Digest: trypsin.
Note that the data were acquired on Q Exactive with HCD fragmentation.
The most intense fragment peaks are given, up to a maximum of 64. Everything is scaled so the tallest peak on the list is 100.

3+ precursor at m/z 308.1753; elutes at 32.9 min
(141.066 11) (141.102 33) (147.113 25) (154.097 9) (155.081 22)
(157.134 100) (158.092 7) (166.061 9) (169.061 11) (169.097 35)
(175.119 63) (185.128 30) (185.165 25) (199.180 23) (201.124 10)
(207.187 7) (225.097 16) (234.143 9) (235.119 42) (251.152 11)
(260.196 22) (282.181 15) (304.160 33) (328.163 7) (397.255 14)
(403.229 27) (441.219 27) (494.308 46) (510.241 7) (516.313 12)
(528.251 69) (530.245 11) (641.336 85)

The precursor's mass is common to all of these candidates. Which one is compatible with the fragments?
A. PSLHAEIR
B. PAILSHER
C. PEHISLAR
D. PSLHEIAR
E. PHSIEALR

Option B, PAILSHER. Matched b and y ion counts: 1 for A, 7 for B, 1 for C, 1 for D and 2 for E.

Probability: 99%
Fragment ions: 141.10 [a2], 157.13 [int. AI-CO], 158.09 [y1-NH3], 169.10 [b2], 175.12 [y1], 185.13 [int. AI], 201.12 [int. LS], 225.10 [int. SH], 282.18 [b3], 304.16 [y2], 441.22 [y3], 510.24 [y4-H2O], 528.25 [y4], 641.34 [y5]